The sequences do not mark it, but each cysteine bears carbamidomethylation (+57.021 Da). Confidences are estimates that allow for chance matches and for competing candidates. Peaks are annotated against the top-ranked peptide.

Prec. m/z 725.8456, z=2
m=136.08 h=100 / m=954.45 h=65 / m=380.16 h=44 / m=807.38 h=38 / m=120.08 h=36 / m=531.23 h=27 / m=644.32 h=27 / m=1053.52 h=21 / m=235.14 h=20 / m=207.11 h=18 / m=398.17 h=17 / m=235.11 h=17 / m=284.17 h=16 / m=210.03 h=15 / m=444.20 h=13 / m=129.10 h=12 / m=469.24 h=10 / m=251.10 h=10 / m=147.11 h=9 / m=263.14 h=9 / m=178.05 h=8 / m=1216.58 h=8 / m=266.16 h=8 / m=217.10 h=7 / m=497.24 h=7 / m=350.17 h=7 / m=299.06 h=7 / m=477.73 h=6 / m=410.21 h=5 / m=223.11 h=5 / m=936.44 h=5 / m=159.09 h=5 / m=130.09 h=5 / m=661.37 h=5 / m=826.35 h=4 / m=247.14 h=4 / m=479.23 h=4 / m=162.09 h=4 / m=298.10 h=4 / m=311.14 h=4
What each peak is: 147.11 y_1 +K | 284.17 y_2 +H | 444.20 y_3 +C | 531.23 y_4 +S | 954.45 y_7 +FYL | 477.73 y_7^2+ | 1053.52 y_8 +V | 1216.58 y_9 +Y | 235.11 b_2 +FS | 398.17 b_3 +Y | 497.24 b_4 +V | 129.10 y_1-18 | 130.09 y_1-17 | 266.16 y_2-18 | 936.44 y_7-18 | 217.10 b_2-18 | 380.16 b_3-18 | 479.23 b_4-18 | 207.11 a_2 | 469.24 a_4 | 223.11 internal SY-28 | 235.14 internal YV-28 | 247.14 internal VF | 251.10 internal SY | 263.14 internal YV | 298.10 internal CH | 311.14 internal FY | 350.17 internal SYV | 410.21 internal YVF | 120.08 immonium F | 136.08 immonium Y
Proposed sequence: FSYVFYLSCHK
Conf.: 99%
Modified residues: only the fixed ones
Monoisotopic mass: 1449.6751 Da
Error: +1.1 ppm
Share of listed intensity explained: 82%
Cleavages seen: 7 of 10
Protein match: NACHT, LRR and PYD domains-containing protein 13 (NLRP13, Q86W25)
Position in protein: 262-272
Protein's organism: Homo sapiens
Observed mass: 1449.677 Da
Residues whose order the peaks leave open: F1-S2, F5-L7

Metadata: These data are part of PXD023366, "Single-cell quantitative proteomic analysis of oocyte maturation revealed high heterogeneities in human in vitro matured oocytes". Origin (species): Homo sapiens. Experimental condition: material: oocyte (single cell); time: germinal vesicle stage; treatment: none (immature). Protein digestion was performed with trypsin. MS2 spectra: HCD, acquired on Q Exactive HF.